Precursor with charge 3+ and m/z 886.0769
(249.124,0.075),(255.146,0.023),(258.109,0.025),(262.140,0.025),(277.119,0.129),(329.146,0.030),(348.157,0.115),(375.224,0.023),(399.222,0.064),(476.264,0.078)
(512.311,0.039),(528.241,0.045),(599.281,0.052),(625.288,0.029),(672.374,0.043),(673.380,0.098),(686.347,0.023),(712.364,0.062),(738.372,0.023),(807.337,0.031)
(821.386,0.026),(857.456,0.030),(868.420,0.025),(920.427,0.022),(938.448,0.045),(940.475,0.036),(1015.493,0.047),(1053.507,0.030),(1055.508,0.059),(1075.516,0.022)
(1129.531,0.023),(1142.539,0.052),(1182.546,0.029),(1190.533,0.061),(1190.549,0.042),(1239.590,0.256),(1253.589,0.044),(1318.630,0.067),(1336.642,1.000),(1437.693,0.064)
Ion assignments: 262.140 -> y2 +DK | 528.241 -> y4 +EH | 599.281 -> y5 +A | 712.364 -> y6 +L | 940.475 -> y8 +EV | 1055.508 -> y9 +D | 1142.539 -> y10 +S | 1239.590 -> y11 +P | 1336.642 -> y12 +P | 1437.693 -> y13 +T | 1190.549 -> y23(2+) | 277.119 -> b2 +FE | 348.157 -> b3 +A | 807.337 -> b7 | 920.427 -> b8 +L | 1318.630 -> y12-H2O | 249.124 -> a2 | 258.109 -> internal-QE | 329.146 -> internal-QEA | 625.288 -> internal-PPSDEV
Possible peptides:
  FEAMQEALNGGATPPSDEVLAEHDK 99%
Modified residues: none; Formula: C113H174N30O42S; Precursor mass error: -1.3 ppm; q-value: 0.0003; Source protein: Ferritin-like domain-containing protein (SRIMR7_27815, A0ABY3Z868); Protein positions: 353-377; Neutral mass: 2655.209 Da; Order not shown by the fragments: F1-E2, M4-A7, N9-A12, E18-V19, E22-H23, D24-K25

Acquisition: The biological material was derived from Streptomyces rimosus subsp. rimosus. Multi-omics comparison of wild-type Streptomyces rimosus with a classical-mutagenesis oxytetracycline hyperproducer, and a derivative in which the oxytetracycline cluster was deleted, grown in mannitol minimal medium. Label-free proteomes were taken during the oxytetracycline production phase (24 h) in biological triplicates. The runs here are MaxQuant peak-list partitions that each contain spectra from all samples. Protease: trypsin. For these measurements the instrument was Q Exactive HF. Peaks come from MaxQuant's processed lists, in which most multiply charged fragments are given as 1+.